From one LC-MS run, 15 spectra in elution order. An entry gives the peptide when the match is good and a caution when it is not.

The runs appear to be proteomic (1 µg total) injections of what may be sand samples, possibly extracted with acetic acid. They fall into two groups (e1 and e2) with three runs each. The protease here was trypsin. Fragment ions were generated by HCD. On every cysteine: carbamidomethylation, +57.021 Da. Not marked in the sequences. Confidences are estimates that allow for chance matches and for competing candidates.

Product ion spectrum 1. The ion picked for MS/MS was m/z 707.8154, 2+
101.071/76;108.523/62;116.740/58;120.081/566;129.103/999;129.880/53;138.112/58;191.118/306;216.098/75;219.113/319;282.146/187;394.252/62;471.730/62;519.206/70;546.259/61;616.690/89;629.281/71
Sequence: KNNCDYPDPYK isolated at M+1
Reliability: tentative, 60%
Alternative assignments: something unlisted (tentative, 40%)
Interpreted peaks:
- 129.103: y1-H2O

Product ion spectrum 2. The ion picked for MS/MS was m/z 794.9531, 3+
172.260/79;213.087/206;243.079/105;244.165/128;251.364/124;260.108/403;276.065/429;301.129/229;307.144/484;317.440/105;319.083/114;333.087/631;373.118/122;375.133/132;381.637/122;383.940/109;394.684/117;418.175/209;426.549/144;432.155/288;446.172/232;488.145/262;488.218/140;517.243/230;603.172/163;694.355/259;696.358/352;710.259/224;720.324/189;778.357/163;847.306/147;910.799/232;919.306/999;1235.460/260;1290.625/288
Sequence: VCDGIPDCDDGSDEHQCDCK isolated at M+1
Reliability: fairly confident, 90%
Theoretical neutral mass: 2380.8301 Da | Order not fixed by the main ion series: V1-C2, P6-H15, Q16-D18, C19-K20
Interpreted peaks:
- 260.108: b2
- 307.144: y2
- 333.087: CDG internal
- 373.118: PDC internal
- 375.133: b3
- 432.155: b4
- 446.172: CDGI internal
- 488.145: PDCD internal
- 603.172: PDCDD internal
- 710.259: y5
- 910.799: y15-NH3++
- 919.306: y15++

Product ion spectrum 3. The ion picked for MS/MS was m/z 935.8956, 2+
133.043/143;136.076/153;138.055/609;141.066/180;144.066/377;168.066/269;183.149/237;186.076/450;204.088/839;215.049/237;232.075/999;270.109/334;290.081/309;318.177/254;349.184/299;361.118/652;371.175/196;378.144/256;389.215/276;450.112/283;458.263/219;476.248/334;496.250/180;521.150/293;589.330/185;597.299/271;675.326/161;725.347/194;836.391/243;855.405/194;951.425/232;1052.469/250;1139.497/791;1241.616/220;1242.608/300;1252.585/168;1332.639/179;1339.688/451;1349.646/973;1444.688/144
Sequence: ACECPISTDSCLSANGK isolated at M+1
Reliability: confident, 99%
Theoretical neutral mass: 1868.7703 Da | Order not fixed by the main ion series: A1-C2, S10-C11, N15-K17
Interpreted peaks:
- 133.043: imm C(cam)
- 232.075: b2
- 290.081: CE internal
- 318.177: y3
- 361.118: b3
- 371.175: CPI internal
- 389.215: y4
- 450.112: CEC internal
- 476.248: y5
- 521.150: b4
- 589.330: y6
- 675.326: y13++
- 836.391: y8
- 951.425: y9
- 1052.469: y10
- 1139.497: y11
- 1252.585: y12
- 1349.646: y13

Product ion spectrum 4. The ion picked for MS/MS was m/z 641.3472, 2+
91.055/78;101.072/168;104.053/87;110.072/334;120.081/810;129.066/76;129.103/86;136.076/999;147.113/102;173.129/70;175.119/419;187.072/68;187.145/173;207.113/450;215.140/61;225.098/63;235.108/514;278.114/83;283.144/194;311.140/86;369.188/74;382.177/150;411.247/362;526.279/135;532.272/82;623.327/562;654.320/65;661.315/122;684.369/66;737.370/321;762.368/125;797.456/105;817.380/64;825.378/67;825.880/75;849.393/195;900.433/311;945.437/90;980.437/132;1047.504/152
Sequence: GAGEAVIHDVSVK
Reliability: tentative, 45%
Alternative assignments: something unlisted (tentative, 55%)
Interpreted peaks:
- 101.072: a2
- 110.072: imm H
- 129.066: b2
- 129.103: y1-H2O
- 147.113: y1
- 684.369: y6
- 797.456: y7

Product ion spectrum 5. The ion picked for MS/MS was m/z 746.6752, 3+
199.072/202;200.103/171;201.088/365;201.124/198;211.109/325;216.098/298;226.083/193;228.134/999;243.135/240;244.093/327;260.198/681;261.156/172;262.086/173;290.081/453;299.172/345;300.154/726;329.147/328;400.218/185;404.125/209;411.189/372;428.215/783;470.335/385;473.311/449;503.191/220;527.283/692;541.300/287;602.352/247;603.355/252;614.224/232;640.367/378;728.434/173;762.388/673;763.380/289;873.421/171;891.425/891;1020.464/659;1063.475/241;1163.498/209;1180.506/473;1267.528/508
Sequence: VQAEVIENSSCEECENVIK isolated at M+1
Reliability: confident, 98%
Theoretical neutral mass: 2235.9988 Da | Order not fixed by the main ion series: V1-Q2, E7-S9, N16-V17, I18-K19
Interpreted peaks:
- 200.103: QA internal
- 201.088: AE internal
- 211.109: b2-NH3
- 216.098: EN-CO internal
- 226.083: EN-H2O internal
- 228.134: b2
- 243.135: IE internal
- 244.093: EN internal
- 260.198: y2
- 262.086: CE-CO internal
- 290.081: CE internal
- 299.172: b3
- 300.154: AEV internal
- 329.147: QAE internal
- 400.218: a4
- 404.125: CEN internal
- 411.189: b4-NH3
- 428.215: b4
- 473.311: y4
- 503.191: CENV internal
- 527.283: b5
- 602.352: y5
- 603.355: y5 iso1
- 640.367: b6
- 762.388: y6
- 873.421: y7-H2O
- 891.425: y7
- 1020.464: y8
- 1180.506: y9
- 1267.528: y10

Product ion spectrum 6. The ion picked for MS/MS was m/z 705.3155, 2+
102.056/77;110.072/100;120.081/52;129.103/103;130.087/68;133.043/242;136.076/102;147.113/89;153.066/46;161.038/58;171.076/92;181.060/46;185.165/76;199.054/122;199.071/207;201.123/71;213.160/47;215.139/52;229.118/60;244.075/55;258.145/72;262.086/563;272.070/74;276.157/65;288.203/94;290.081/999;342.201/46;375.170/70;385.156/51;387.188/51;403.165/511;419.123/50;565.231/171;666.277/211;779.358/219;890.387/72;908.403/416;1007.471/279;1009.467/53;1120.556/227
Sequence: CELVELTCEEK
Reliability: fairly confident, 90%
Theoretical neutral mass: 1408.6214 Da | Mass error: -3.5 ppm | Order not fixed by the main ion series: C1-E2, C8-E9
Interpreted peaks:
- 102.056: imm E
- 129.103: y1-H2O
- 130.087: y1-NH3
- 133.043: a1
- 147.113: y1
- 185.165: LV-CO internal
- 201.123: VE-CO internal
- 213.160: LV internal
- 215.139: LT internal
- 229.118: VE internal
- 258.145: y2-H2O
- 262.086: a2
- 272.070: b2-H2O
- 276.157: y2
- 290.081: b2
- 342.201: ELV internal
- 375.170: a3
- 385.156: b3-H2O
- 387.188: y3-H2O
- 403.165: b3
- 419.123: CEE internal
- 565.231: y4
- 666.277: y5
- 779.358: y6
- 890.387: y7-H2O
- 908.403: y7
- 1007.471: y8
- 1120.556: y9

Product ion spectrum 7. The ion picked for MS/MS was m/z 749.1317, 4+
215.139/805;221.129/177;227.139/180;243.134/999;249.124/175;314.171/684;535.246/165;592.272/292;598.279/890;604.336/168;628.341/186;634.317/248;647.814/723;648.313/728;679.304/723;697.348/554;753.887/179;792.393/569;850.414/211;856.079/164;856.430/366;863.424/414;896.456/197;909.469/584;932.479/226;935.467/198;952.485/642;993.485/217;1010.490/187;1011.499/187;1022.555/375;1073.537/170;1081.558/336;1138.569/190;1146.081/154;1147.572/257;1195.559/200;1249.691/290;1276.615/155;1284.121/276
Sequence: LEALGSMEGELAHLLSTCKPETLNHNK isolated at M+1
Reliability: fairly confident, 90%
Theoretical neutral mass: 2991.4794 Da | Order not fixed by the main ion series: L1-E2, G5-M7, G9-A12, H13-K19, P20-K27
Interpreted peaks:
- 215.139: a2
- 243.134: b2
- 314.171: b3
- 856.079: y23+++
- 896.456: y15++
- 935.467: y8-NH3
- 952.485: y8
- 1081.558: y19++
- 1146.081: y20++

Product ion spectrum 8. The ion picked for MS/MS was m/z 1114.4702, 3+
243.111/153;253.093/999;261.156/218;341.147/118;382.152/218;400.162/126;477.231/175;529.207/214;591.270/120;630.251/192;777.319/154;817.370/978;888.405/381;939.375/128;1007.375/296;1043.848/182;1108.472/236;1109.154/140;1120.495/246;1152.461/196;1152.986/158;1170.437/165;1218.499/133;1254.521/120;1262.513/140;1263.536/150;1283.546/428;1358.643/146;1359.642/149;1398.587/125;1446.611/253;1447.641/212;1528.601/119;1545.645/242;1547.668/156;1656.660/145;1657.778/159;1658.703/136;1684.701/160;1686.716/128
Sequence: HDFETFDDYINQMHTYYTMAPENSENK isolated at M+1
Reliability: confident, 99%
Theoretical neutral mass: 3339.3761 Da | Order not fixed by the main ion series: H1-D2, I10-M13, T18-M19, P21-E22, S24-E25, N26-K27
Interpreted peaks:
- 243.111: NQ internal
- 253.093: b2
- 261.156: y2
- 341.147: PEN internal
- 382.152: b3-H2O
- 400.162: b3
- 477.231: y4
- 529.207: b4
- 591.270: y5
- 630.251: b5
- 777.319: b6
- 817.370: y7
- 888.405: y8
- 939.375: b15-NH3++
- 1007.375: b8
- 1120.495: y10
- 1152.461: b18-H2O++
- 1170.437: b9
- 1262.513: b20++
- 1446.611: y12
- 1547.668: y13
- 1656.660: b13

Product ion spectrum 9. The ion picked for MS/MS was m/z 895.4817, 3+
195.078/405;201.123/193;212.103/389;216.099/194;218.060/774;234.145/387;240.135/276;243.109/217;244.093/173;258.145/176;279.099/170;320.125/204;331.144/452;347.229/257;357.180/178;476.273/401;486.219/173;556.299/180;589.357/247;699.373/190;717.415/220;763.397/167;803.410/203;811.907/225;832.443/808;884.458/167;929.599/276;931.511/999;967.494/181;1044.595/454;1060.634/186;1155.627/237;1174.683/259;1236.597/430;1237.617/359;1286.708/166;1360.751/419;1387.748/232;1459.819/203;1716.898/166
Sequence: NPTTGLFHVQSLTNQLVDQIEISK isolated at M+2
Reliability: confident, 98%
Theoretical neutral mass: 2681.4024 Da | Order not fixed by the main ion series: N1-P2, T3-V9, Q10-L12, N14-Q15, S23-K24
Interpreted peaks:
- 195.078: b2-NH3
- 201.123: SL internal
- 212.103: b2
- 216.099: QS internal
- 234.145: y2
- 243.109: NQ internal
- 244.093: DQ internal
- 347.229: y3
- 357.180: DQI internal
- 476.273: y4
- 486.219: DQIE internal
- 589.357: y5
- 717.415: y6
- 832.443: y7
- 931.511: y8
- 967.494: b9
- 1044.595: y9
- 1155.627: y10-NH3
- 1286.708: y11
- 1387.748: y12

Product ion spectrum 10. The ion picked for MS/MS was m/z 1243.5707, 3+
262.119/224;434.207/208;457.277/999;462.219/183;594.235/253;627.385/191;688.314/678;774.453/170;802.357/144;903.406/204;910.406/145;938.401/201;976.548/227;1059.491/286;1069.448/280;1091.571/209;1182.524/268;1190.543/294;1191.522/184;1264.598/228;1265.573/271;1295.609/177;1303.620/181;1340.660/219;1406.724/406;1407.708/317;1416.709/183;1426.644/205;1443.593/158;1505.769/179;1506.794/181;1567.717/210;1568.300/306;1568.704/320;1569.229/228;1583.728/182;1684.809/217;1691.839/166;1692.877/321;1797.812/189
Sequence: TAFNCPSSTYAPDNHCNVWVSDIDTTFGLPNVK isolated at M+1
Reliability: fairly confident, 90%
Theoretical neutral mass: 3726.6719 Da | Order not fixed by the main ion series: T1-N4, P6-A11, P12-V18, S21-I23, G28-L29, P30-K33
Interpreted peaks:
- 434.207: b4
- 457.277: y4
- 594.235: b5
- 627.385: y6
- 774.453: y7
- 976.548: y9
- 1091.571: y10
- 1264.598: y22++
- 1406.724: y13
- 1505.769: y14
- 1567.717: y28++
- 1691.839: y15

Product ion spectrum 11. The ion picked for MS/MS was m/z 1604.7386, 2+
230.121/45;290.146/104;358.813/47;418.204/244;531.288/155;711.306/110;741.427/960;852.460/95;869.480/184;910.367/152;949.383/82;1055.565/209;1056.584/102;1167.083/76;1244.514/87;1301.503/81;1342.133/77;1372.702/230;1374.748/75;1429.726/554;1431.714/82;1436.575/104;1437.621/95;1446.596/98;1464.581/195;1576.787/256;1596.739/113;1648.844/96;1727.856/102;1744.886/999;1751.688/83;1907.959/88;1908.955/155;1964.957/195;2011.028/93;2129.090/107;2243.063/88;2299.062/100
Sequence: PSYGGGGYGNGGGYGYPAFGPGYWQPLIQDR
Reliability: fairly confident, 90%
Theoretical neutral mass: 3207.4475 Da | Mass error: +4.7 ppm | Order not fixed by the main ion series: P1-N10, G11-Y14, P17-A18, P21-Y23, P26-L27, D30-R31
Interpreted peaks:
- 290.146: y2
- 418.204: y3
- 531.288: y4
- 741.427: y6
- 852.460: y7-NH3
- 869.480: y7
- 910.367: b10
- 949.383: b11-H2O
- 1055.565: y8
- 1244.514: b14
- 1301.503: b15
- 1372.702: y11
- 1429.726: y12
- 1464.581: b16
- 1576.787: y13
- 1727.856: y15-NH3
- 1744.886: y15
- 1907.959: y16
- 1908.955: y16 iso1
- 1964.957: y17
- 2299.062: y21

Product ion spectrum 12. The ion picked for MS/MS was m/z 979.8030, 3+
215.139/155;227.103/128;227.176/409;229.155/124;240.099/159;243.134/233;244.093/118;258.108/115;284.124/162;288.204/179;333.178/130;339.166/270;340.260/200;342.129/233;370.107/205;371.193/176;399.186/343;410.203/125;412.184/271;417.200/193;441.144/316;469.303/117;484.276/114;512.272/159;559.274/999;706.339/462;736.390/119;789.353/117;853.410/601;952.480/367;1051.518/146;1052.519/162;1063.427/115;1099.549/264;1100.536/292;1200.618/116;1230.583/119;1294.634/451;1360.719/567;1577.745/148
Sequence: SDLTILVAHNDDPADQMFVFFPEDAK isolated at M+2
Reliability: fairly confident, 90%
Theoretical neutral mass: 2934.3746 Da | Order not fixed by the main ion series: S1-T4, I5-D12, P13-D15, P22-E23, D24-K26
Interpreted peaks:
- 215.139: LT internal
- 227.103: PE internal
- 227.176: IL internal
- 244.093: DQ internal
- 284.124: DPA internal
- 333.178: y3
- 342.129: PED internal
- 399.186: b4-H2O
- 412.184: PADQ internal
- 417.200: b4
- 512.272: b5-H2O
- 559.274: y5
- 706.339: y6
- 853.410: y7
- 952.480: y8
- 1099.549: y9
- 1230.583: y10
- 1294.634: b12
- 1577.745: b15

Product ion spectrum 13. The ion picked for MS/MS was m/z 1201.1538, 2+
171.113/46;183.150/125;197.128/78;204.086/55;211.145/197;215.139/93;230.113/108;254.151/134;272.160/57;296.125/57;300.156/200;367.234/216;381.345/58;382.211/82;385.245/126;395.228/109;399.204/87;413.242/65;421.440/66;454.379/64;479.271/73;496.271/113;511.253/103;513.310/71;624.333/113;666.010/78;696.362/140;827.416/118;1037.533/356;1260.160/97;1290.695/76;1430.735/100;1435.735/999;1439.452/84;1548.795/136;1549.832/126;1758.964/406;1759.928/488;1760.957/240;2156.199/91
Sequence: EIGITQPIIPGIMPIMGYESIK isolated at M+1
Reliability: fairly confident, 90%
Theoretical neutral mass: 2399.2844 Da | Order not fixed by the main ion series: E1-G3, T5-Q6, P7-I8, P10-M13, P14-M16, G17-K22
Interpreted peaks:
- 171.113: IG internal
- 183.150: PI-CO internal
- 211.145: PI internal
- 215.139: a2
- 230.113: TQ internal
- 272.160: a3
- 300.156: b3
- 385.245: a4
- 395.228: b4-H2O
- 399.204: PGIM internal
- 413.242: b4
- 496.271: b5-H2O
- 624.333: b6-H2O
- 696.362: y6
- 1037.533: y9
- 1435.735: y13
- 1548.795: y14
- 1758.964: y16

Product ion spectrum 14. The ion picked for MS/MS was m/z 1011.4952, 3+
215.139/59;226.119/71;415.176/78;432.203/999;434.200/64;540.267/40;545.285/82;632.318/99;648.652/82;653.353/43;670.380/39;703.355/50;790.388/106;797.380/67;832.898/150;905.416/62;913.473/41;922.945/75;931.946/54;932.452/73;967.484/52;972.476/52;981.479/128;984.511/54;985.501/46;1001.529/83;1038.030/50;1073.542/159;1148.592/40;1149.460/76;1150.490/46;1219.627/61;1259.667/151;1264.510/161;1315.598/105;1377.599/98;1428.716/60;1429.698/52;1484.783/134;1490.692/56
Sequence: TLIDNINEASDEILLLDDEDSASIPCR isolated at M+1
Reliability: fairly confident, 90%
Theoretical neutral mass: 3030.4339 Da | Order not fixed by the main ion series: T1-L2, I3-I6, N7-E8, S10-E12, D17-E19, P25-R27
Interpreted peaks:
- 215.139: b2
- 415.176: y3-NH3
- 432.203: y3
- 540.267: b5-NH3
- 545.285: y4
- 632.318: y5
- 653.353: b6-NH3
- 670.380: b6
- 703.355: y6
- 790.388: y7
- 905.416: y8
- 913.473: b8
- 967.484: b9-NH3
- 984.511: b9
- 1264.510: y11
- 1315.598: b12
- 1377.599: y12
- 1490.692: y13

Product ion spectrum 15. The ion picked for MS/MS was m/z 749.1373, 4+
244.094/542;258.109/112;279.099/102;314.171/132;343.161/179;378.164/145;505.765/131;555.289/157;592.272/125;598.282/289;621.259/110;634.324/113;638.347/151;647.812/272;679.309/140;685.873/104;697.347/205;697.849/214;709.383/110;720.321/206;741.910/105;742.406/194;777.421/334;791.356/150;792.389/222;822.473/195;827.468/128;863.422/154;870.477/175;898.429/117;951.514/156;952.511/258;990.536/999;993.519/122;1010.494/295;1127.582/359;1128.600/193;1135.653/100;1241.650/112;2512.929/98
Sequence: DQVYDVAADLYSVAIEIHPTAVLYGNR isolated at M+1
Reliability: fairly confident, 90%
Theoretical neutral mass: 2991.4978 Da | Order not fixed by the main ion series: D1-Q2, Y4-D5, A8-Y11, S12-V13, I15-I17, P19-R27
Interpreted peaks:
- 244.094: b2
- 258.109: AAD internal
- 279.099: YD internal
- 314.171: AIE internal
- 343.161: b3
- 378.164: VYD internal
- 555.289: y10-H2O++
- 621.259: b5
- 720.321: b6
- 741.910: y13++
- 742.406: y13++ iso1
- 777.421: y14++
- 791.356: b7
- 870.477: y16++
- 990.536: y9
- 1127.582: y10
- 1128.600: y21-NH3++